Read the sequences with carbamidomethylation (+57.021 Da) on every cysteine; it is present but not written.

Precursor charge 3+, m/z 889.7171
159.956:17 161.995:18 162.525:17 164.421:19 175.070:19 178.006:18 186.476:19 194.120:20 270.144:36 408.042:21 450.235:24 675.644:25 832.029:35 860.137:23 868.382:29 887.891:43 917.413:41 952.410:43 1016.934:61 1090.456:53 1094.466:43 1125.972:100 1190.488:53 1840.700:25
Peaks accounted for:
| m/z | ion |
|---|---|
| 917.413 | y(8) |
| 887.891 | y(15)++ |
| 952.410 | y(16)++ |
| 1016.934 | y(17)++ |
| 1090.456 | y(18)++ |
| 1125.972 | y(19)++ |
| 1190.488 | y(20)++ |
| 175.070 | b(2) |
| 270.144 | b(3)-H2O |
| 868.382 | precursor-CH4SO+++ |
Ranking:
  SSIEAM[Oxidation]EESDRPCEISEIDDNPK	probable, 90%
Modified residues: oxidation on M6
Calculated monoisotopic mass: 2666.1324 Da
Precursor error: -1.1 ppm
Intensity explained: 59%
Backbone bonds with an ion: 8 of 22
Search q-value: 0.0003
Protein's organism: Homo sapiens

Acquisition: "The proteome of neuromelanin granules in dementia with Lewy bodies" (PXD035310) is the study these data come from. The sample comes from Homo sapiens. Exploratory study of the proteome of neuromelanin granules and the surrounding substantia nigra tissue, isolated by laser microdissection from post-mortem brains of dementia with Lewy bodies cases and healthy controls. Global label-free data-dependent proteomics was validated by targeted parallel reaction monitoring. Laser microdissected neuromelanin granules or surrounding substantia nigra tissue; formic acid, sonication, DTT/iodoacetamide, trypsin digestion; nano LC C18 105 min gradient on Orbitrap Fusion Lumos, DDA with HCD or PRM; label-free quantification. Protein cleavage by trypsin. Spectra from Orbitrap Fusion Lumos, fragmentation method HCD.